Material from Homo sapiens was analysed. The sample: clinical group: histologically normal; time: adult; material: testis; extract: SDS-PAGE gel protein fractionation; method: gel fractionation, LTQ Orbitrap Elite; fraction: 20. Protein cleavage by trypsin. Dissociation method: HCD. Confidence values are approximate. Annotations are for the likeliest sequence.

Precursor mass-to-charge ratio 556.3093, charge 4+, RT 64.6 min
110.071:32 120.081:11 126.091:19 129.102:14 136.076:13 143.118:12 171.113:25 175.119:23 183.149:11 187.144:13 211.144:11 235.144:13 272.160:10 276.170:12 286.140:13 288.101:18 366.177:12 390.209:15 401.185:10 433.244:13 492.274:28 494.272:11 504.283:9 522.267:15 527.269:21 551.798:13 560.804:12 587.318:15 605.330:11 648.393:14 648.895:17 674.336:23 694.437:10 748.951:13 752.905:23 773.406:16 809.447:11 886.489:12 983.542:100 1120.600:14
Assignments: 175.12 y(1), 390.21 y(3), 527.27 y(4), 674.34 y(5), 773.41 y(6), 886.49 y(7), 983.54 y(8), 492.27 y(8) 2+, 1120.60 y(9), 560.80 y(9) 2+, 752.91 y(13) 2+, 809.45 y(14) 2+, 171.11 b(1), 433.24 b(3), 504.28 b(4), 605.33 b(5), 587.32 b(5)-H2O, 143.12 a(1), 183.15 internal-PL-CO, 211.14 internal-PL, 272.16 internal-VAT, 286.14 internal-GVE, 366.18 internal-EVH, 110.07 immonium H, 120.08 immonium F, 136.08 immonium Y
Candidates:
  [Acetyl]-KYVATLGVEVHPLVFHTNR, 99%
Mods: acetylation on the N-terminus
Chemical formula: C103H160N28O27
Calculated mass: 2221.2008 Da
Matched intensity: 72%
Backbone bonds with an ion: 13 of 18
Measured neutral mass: 2221.208 Da
Stretches of unproven order: Y2-V3, G7-V10, T17-N18